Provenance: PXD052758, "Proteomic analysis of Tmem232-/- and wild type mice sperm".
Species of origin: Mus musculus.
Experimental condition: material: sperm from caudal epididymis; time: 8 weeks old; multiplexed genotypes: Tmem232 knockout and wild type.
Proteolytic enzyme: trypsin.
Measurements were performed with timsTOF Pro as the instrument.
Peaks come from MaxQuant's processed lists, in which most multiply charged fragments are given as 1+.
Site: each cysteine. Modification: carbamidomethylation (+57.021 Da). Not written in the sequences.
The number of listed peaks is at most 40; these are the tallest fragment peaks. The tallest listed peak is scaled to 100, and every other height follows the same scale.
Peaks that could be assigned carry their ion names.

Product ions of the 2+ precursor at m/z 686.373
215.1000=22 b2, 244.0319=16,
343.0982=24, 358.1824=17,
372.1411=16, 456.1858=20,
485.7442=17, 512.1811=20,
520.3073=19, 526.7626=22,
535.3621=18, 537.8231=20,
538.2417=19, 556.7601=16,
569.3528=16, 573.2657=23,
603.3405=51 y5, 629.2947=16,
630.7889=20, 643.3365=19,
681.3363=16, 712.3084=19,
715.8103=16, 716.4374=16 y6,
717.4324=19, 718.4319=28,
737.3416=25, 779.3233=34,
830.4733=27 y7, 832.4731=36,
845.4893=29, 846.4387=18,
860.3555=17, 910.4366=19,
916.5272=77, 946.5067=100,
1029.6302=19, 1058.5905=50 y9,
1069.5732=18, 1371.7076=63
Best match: VDVIDNIEIVSR
Est. probability: 0.90
Next best: none close
Mods: none
Molecular formula: C59H102N16O21
Explained intensity: 16%
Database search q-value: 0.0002
Protein: Nuclear pore membrane glycoprotein 210-like (Nup210l, Q9D2F7)
Residues: 121-132
Taxon: Mus musculus